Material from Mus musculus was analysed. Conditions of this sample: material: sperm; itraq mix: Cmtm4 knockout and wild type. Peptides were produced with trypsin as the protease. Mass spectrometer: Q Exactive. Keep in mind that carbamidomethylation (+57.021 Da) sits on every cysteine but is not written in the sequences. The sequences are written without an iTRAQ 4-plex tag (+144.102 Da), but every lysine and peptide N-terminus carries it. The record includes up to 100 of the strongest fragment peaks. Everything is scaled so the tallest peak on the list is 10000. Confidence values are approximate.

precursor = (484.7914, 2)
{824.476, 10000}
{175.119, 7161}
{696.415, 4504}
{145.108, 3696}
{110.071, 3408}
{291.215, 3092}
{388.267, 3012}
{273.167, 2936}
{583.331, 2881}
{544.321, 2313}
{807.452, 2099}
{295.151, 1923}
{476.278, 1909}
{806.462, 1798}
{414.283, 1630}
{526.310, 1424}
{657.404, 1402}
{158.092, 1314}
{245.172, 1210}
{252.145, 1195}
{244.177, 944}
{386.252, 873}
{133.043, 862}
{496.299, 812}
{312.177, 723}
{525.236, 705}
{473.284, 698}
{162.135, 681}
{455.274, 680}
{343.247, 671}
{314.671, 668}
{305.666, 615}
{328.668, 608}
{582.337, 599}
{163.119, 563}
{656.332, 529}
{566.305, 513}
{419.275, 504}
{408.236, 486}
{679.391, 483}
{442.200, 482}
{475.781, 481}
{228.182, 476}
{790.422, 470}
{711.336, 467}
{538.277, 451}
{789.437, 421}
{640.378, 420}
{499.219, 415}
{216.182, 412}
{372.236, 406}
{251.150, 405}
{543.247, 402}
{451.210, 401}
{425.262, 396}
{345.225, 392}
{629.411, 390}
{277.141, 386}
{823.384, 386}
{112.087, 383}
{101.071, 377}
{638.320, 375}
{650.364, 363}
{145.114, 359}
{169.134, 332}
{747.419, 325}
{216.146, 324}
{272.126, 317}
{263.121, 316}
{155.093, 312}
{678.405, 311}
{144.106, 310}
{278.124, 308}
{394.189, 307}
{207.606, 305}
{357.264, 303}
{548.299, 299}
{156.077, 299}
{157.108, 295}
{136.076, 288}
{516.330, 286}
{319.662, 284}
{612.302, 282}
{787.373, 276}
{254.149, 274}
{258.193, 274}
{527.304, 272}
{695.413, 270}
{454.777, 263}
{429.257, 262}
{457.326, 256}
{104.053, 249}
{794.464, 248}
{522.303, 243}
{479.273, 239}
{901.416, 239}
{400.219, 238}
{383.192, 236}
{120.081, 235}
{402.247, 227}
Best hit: QLSALHR
Probability: 99%
Backbone bonds with an ion: 6 of 6
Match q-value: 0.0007
From protein: Large ribosomal subunit protein eL15 (Rpl15, Q9CZM2)
Organism: Mus musculus
Neutral mass: 967.568 Da
Annotation: 101.07 immonium Q, 110.07 immonium H, 112.09 immonium R-NH3, 145.11 whole tag, 157.11 y1-H2O, 158.09 y1-NH3, 175.12 y1, 245.17 a1, 251.15 internal LH, 273.17 b1, 295.15 y2-NH3, 312.18 y2, 386.25 b2, 408.24 y3-NH3, 425.26 y3, 455.27 b3-H2O, 473.28 b3, 475.78 p-H2O 2+, 476.28 p-NH3 2+, 479.27 y4-NH3, 496.30 y4, 516.33 a4, 526.31 b4-H2O, 544.32 b4, 566.31 y5-NH3, 583.33 y5, 629.41 a5, 640.38 b5-NH3, 657.40 b5, 678.41 y6-H2O, 679.39 y6-NH3, 696.42 y6, 794.46 b6